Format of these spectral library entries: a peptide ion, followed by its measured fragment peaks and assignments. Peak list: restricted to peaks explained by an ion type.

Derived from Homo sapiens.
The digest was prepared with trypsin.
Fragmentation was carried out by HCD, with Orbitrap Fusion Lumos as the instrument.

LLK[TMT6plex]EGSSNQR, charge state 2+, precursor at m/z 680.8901
<pre>
158.092[16] = y1-NH3+
175.118[83] = y1+
199.180[32] = a2+
230.169[100] = cleaved tag
303.178[12] = y2+
584.433[33] = b3+
648.308[71] = y6+
672.387[97] = parent-NH3++
713.487[25] = b4+
770.505[20] = b5+
777.345[33] = y7+
1058.596[17] = b8+
</pre>
Posterior probability: 0.99

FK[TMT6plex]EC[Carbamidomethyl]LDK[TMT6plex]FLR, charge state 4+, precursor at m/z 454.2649
<pre>
120.081[86] = imm(F)
133.043[5] = imm(C(cam))
158.092[3] = y1-NH3+
175.119[18] = y1+
230.170[100] = cleaved tag
288.203[5] = y2+
396.769[26] = y4++
435.271[6] = y3+
473.295[5] = internal DK[TMT6plex]
487.309[9] = internal K[TMT6plex]E
505.331[31] = b2+
510.824[27] = y6++
556.329[14] = y9+++
582.326[3] = y7-NH3++
590.840[18] = y7++
606.387[4] = a3+
620.361[3] = internal DK[TMT6plex]F
634.377[8] = b3+
646.353[7] = y8-H2O++
655.360[14] = y8++
690.394[3] = b7++
</pre>
Posterior probability: 0.99